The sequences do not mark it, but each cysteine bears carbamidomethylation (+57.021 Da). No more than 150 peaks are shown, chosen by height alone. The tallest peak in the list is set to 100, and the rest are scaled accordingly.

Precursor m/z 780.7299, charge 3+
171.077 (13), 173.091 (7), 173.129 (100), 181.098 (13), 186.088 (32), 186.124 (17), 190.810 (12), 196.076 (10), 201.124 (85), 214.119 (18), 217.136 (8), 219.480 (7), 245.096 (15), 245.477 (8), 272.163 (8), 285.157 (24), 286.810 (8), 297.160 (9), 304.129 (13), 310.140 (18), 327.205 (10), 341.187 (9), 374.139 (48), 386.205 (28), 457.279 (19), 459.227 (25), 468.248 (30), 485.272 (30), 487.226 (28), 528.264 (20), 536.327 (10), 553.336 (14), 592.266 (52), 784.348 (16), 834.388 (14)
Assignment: SLANVILGGYGTTSTAGGKPM[+15.9949]EIS, probability 90%
Monoisotopic mass: 2339.1679 Da
Intensity explained: 73%
Cleavages seen: 5 of 23
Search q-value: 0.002
Protein: NAD(P) transhydrogenase, mitochondrial (Nnt, Q61941)
Position in protein: 883-906
Species: Mus musculus
Observed mass: 2339.168 Da
Stretches of unproven order: S1-L2, I6-K19, P20-S24
Interpreted peaks:
  173.13 a2+
  201.12 b2+
  592.27 y5+
  374.14 PM[+15.9949]E internal
  186.09 AN internal
  485.27 b5+
  468.25 b5-NH3+
  487.23 PM[+15.9949]EI internal
  386.21 b4+
  285.16 ANV internal
  528.26 y5-CH4SO+
  457.28 a5+
  214.12 NV internal
  186.12 GK internal
  245.10 PM[+15.9949] internal
  327.21 NVI internal
  272.16 b3+
  173.09 TA internal

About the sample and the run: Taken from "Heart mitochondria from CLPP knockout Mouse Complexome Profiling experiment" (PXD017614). The biological material was derived from Mus musculus. Conditions of this sample: material: heart mitochondria; extract: digitonin, BN-PAGE gel slices. Protease: trypsin. Mass spectrometer used: Q Exactive. Note that fragments of known charge are reported as if singly charged.